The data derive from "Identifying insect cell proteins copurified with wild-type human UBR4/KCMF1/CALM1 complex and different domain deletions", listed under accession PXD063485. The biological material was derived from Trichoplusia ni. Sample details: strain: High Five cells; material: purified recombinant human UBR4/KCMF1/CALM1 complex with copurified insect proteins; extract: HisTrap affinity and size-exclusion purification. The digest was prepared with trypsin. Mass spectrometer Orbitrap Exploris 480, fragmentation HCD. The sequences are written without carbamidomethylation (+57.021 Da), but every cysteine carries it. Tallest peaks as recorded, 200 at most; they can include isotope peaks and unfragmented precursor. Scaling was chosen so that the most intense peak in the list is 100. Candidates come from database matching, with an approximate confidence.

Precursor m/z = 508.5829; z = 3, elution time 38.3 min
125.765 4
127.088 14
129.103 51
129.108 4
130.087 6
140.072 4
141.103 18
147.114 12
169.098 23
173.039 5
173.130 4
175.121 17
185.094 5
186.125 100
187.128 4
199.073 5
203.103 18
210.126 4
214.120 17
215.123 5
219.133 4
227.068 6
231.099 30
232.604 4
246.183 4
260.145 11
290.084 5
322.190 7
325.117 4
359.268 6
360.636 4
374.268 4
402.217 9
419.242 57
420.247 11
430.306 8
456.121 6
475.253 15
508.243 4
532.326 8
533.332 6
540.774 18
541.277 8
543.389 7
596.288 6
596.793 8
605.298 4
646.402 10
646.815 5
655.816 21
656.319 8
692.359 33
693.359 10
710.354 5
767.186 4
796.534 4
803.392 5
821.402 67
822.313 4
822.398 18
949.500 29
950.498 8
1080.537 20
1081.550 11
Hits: {"NVTEMKECIPFR": 0.99}
Modifications: only the fixed ones
Molecular formula: C65H106N18O20S2
Calculated monoisotopic mass: 1522.7272 Da
Precursor error: -0.2 ppm
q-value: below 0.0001
From protein: Large ribosomal subunit protein uL22 (LOC113503318, A0A7E5WJV7)
Protein positions: 50-61
Species: Trichoplusia ni
Assigned peaks: 186.125 a(2), 821.402 y(6), 419.242 y(3), 692.359 y(5), 231.099 int(TE), 949.500 y(7), 655.816 y(10)^2, 1080.537 y(8), 203.103 int(TE-28), 540.774 y(8)^2, 214.120 b(2), 175.121 y(1), 475.253 y(7)^2, 1081.550 y(8) 13C, 260.145 int(MK), 420.247 y(3) 13C, 693.359 y(5) 13C, 402.217 y(3)-17, 596.793 y(9)-18^2 13C, 950.498 y(7) 13C, 532.326 y(4), 656.319 y(10)^2 13C, 541.277 y(8)^2 13C, 322.190 y(2), 596.288 y(9)-18^2, 533.332 y(4) 13C, 646.815 y(10)-18^2, 803.392 y(6)-18, 290.084 int(EC), 215.123 b(2) 13C, 187.128 a(2) 13C, 210.126 y(3)^2, 605.298 y(9)^2